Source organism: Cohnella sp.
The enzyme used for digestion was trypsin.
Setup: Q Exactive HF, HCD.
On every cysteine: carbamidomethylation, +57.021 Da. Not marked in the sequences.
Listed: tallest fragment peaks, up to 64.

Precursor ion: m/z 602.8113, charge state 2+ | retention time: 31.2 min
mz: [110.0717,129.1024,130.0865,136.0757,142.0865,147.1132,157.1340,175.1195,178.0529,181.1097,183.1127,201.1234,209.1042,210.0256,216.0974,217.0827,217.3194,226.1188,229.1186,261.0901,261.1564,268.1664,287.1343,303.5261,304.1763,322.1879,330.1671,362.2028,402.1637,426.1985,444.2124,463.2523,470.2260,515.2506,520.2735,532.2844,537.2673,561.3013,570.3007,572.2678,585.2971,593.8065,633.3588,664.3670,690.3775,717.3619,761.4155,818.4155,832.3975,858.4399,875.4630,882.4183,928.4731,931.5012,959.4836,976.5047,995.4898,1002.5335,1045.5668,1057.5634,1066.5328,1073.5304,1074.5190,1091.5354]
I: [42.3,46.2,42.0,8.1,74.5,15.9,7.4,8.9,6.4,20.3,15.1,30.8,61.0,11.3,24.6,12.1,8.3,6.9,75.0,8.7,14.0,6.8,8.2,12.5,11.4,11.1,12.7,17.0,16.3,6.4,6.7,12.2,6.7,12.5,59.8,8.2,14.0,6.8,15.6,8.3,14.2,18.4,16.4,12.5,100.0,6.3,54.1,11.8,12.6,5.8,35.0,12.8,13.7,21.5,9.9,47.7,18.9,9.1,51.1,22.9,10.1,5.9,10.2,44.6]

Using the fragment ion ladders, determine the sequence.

The 2+ precursor ion, m/z 602.8113, has neutral mass 1203.608 Da.

y series (read from the C-terminus; start 19.018, water plus a proton):
y1 147.1132: +128.0954 = K
y2 261.1564: +114.0432 = N
y3 362.2028: +101.0464 = T
y4 463.2523: +101.0495 = T
y5 520.2735: +57.0212 = G
y6 633.3588: +113.0853 = L/I
y7 690.3775: +57.0187 = G
y8 761.4155: +71.0380 = A
y9 875.4630: +114.0475 = N
y10 976.5047: +101.0417 = T
y11 1091.5354: +115.0307 = D
From the end of the y ladder to the whole peptide (MH+): 113.08 = L/I

b ladder, starting at 1.007 for a proton, read from the N-terminus:
b2 229.1186: +228.1113 = tentatively D + L/I, or E + V, or M + P, order unknown
b3 330.1671: +101.0485 = T
b4 444.2124: +114.0453 = N
b5 515.2506: +71.0382 = A
b6 572.2678: +57.0172 = G

IDTNAGLGTTNK matches; calculated mass 1203.610 Da. The ladders do not distinguish L from I.

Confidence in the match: confident, 99%
Annotation: 129.10 (y1-H2O), 130.09 (y1-NH3), 147.11 (y1), 201.12 (a2), 216.10 (TN internal), 217.08 (DT internal), 229.12 (b2), 261.16 (y2), 287.13 (TNA internal), 330.17 (b3), 362.20 (y3), 402.16 (DTNA internal), 426.20 (b4-H2O), 444.21 (b4), 463.25 (y4), 515.25 (b5), 520.27 (y5), 537.27 (y11-H2O(2+)), 572.27 (b6), 593.81 (parent-H2O(2+)), 633.36 (y6), 690.38 (y7), 761.42 (y8), 858.44 (y9-NH3), 875.46 (y9), 959.48 (y10-NH3), 976.50 (y10), 1073.53 (y11-H2O), 1074.52 (y11-NH3), 1091.54 (y11)